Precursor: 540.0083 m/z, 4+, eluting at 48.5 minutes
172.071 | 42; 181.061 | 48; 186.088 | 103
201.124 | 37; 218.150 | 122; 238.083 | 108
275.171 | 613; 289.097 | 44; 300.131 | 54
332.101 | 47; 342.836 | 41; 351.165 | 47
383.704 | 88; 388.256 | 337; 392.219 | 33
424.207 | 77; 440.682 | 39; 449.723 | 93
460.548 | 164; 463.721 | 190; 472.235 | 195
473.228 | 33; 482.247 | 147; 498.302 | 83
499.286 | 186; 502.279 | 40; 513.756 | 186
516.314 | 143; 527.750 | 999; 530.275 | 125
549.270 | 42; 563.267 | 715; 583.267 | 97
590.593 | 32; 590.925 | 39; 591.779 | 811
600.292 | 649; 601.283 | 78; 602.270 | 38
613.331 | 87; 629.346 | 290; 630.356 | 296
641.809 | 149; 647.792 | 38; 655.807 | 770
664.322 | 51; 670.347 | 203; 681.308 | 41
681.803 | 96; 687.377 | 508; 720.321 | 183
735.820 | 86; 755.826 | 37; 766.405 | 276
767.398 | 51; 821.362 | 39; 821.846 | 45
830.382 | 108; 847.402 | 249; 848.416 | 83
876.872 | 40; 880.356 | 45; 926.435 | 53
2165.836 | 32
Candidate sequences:
  MREIVHC[Carbamidomethyl]QAGQC[Carbamidomethyl]GNQIGAK - confident, 99%
Bonds covered: 14 of 18
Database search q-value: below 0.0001
Annotation: internal GN at 172.071, internal GQ at 186.088, y2-NH3 at 201.124, y2 at 218.150, y3 at 275.171, internal C[Carbamidomethyl]Q at 289.097, internal GNQ at 300.131, internal C[Carbamidomethyl]GN at 332.101, b6++ at 383.704, y4 at 388.256, y8++ at 424.207, b7++ at 463.721, internal REIV at 498.302, y5-NH3 at 499.286, a4 at 502.279, y5 at 516.314, b8++ at 527.750, b4 at 530.275, b9++ at 563.267, b10-NH3++ at 583.267, b15+++ at 590.593, b15+++ isotope at 590.925, b10++ at 591.779, y6-NH3 at 613.331, b5 at 629.346, y6 at 630.356, b11++ at 655.807, y7-NH3 at 670.347, y7 at 687.377, b12++ at 735.820, b13-NH3++ at 755.826, b6 at 766.405, b14++ at 821.362, y8-NH3 at 830.382, y8 at 847.402, b15-NH3++ at 876.872, b7 at 926.435

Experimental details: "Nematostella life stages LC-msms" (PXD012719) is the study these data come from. Origin (species): Nematostella vectensis. Cleaved with trypsin. Recorded with HCD fragmentation (instrument: Q Exactive).